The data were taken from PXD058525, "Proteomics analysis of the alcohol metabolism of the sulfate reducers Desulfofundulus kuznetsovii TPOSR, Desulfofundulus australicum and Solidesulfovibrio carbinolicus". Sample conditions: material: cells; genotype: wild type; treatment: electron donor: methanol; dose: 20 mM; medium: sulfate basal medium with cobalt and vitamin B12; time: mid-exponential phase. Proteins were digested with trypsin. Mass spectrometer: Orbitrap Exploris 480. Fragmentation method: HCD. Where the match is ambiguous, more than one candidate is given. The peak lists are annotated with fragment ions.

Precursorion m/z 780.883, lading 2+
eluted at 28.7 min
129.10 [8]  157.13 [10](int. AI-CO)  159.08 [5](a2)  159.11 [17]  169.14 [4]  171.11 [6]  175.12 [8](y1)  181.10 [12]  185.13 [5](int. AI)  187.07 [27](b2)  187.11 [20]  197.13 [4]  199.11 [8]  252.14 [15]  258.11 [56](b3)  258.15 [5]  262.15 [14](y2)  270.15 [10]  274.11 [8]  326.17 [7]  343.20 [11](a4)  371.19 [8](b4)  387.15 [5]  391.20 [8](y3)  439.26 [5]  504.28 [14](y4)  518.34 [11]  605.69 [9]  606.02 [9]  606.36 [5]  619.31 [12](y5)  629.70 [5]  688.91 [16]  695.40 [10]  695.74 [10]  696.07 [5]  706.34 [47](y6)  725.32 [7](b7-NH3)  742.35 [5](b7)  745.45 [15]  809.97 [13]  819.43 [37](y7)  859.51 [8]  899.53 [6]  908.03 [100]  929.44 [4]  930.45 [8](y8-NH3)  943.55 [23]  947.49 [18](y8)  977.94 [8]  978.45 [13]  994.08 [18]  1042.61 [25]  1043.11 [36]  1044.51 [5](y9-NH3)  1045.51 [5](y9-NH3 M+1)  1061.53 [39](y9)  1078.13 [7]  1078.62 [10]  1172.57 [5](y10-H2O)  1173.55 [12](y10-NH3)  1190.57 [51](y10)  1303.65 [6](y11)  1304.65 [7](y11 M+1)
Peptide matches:
1) GEAIENQLSDLESR (almost certain)
Formula: C63H105N19O27
Monoisotopic mass: 1559.7427 Da
Share of listed intensity explained: 46%
Cleavages seen: 12 of 13
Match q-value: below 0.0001
Protein match: ATP synthase subunit b (atpF, A0A4P6HP38)
Location: 69-82
Precursor neutral mass: 1559.751 Da